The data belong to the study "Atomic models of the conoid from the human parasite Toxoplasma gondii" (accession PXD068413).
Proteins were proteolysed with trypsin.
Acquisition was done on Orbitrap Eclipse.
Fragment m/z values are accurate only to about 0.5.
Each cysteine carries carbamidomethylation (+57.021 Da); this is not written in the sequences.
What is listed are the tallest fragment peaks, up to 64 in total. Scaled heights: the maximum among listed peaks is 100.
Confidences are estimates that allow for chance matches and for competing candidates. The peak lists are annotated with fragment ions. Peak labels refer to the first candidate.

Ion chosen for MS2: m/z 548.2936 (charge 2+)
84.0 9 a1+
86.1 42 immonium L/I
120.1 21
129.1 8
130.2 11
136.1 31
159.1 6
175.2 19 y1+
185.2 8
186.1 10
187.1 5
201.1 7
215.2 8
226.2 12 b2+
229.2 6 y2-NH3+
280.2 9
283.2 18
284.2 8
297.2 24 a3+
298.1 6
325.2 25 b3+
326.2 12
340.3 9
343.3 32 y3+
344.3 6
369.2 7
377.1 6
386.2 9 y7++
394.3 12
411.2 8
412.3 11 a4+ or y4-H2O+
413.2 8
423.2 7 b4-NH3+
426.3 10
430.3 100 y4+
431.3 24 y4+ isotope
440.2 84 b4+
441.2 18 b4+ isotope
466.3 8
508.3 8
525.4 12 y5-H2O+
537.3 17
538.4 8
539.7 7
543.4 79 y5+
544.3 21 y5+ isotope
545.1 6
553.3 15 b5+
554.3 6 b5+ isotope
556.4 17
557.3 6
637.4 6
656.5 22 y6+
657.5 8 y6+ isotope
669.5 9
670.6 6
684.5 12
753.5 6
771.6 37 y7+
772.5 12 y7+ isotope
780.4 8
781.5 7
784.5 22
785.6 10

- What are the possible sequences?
  (pyro)-QNVDLLSPAR (0.99)

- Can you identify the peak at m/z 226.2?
  m/z 226.2 = b2+; the first 2 residues (QN), charge 1+.

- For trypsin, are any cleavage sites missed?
  No missed cleavages.